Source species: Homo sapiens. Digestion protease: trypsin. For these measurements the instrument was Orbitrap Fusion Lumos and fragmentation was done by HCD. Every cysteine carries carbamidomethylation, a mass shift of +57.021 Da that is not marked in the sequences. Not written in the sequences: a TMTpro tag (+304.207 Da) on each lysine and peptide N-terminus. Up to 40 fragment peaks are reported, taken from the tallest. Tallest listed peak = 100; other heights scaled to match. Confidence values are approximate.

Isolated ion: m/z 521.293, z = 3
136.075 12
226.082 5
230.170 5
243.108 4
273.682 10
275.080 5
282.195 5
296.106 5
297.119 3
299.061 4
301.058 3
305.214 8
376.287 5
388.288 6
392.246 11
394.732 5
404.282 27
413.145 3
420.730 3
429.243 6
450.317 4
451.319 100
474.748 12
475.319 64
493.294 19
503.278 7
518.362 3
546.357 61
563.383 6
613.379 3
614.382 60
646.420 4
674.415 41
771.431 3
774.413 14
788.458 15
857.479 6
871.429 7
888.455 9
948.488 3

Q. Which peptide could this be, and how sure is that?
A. VAAQNCYK
P(correct): 99%

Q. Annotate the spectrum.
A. 136.075 immonium Y, 243.108 internal-QN, 275.080 internal-NC, 305.214 whole tag, 376.287 a1, 404.282 b1, 451.319 y1, 475.319 b2, 518.362 a3, 546.357 b3, 614.382 y2, 646.420 a4, 674.415 b4, 771.431 b5-NH3, 774.413 y3, 788.458 b5, 871.429 y4-NH3, 888.455 y4, 948.488 b6

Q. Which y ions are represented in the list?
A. y1, y2, y3 and y4.

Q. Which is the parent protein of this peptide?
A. Triosephosphate isomerase (TPI1, P60174), residues 62 to 69.